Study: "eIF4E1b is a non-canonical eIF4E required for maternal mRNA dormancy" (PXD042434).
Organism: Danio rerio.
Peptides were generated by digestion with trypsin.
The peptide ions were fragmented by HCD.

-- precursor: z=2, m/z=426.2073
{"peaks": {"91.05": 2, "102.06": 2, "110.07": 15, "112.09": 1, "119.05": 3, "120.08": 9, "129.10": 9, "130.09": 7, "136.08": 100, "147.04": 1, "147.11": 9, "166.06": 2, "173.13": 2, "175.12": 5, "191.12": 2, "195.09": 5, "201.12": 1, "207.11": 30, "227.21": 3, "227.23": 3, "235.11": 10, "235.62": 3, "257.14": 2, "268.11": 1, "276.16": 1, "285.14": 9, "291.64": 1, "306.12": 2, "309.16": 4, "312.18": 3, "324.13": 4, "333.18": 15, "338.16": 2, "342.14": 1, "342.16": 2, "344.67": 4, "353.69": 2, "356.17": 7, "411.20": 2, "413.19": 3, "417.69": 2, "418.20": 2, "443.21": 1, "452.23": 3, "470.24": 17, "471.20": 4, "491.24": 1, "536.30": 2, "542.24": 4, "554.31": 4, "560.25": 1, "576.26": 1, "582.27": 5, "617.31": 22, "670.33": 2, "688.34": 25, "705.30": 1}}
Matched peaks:
147.11 y1 +K
276.16 y2 +E
333.18 y3 +G
470.24 y4 +H
235.62 y4(2+)
617.31 y5 +F
309.16 y5(2+)
688.34 y6 +A
344.67 y6(2+)
235.11 b2 +YA
576.26 b5 +FHG
705.30 b6 +E
129.10 y1-H2O
130.09 y1-NH3
452.23 y4-H2O
670.33 y6-H2O
207.11 a2
417.69 parent-NH3(2+)
195.09 HG internal
257.14 FH-CO internal
285.14 FH internal
306.12 HGE-H2O internal
324.13 HGE internal
342.16 FHG internal
356.17 AFH internal
413.19 AFHG internal
471.20 FHGE internal
102.06 Imm-E
110.07 Imm-H
120.08 Imm-F
136.08 Imm-Y
418.20 parent-NH3(2+)+i
Sequence: YAFHGEK
Reliability: 0.99
Alternatives: none
Modified residues: none | Calculated monoisotopic mass: 850.3974 Da | Share of listed intensity explained: 86% | Bonds covered: 6 of 6 | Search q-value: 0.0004 | Residues the ladder does not order: none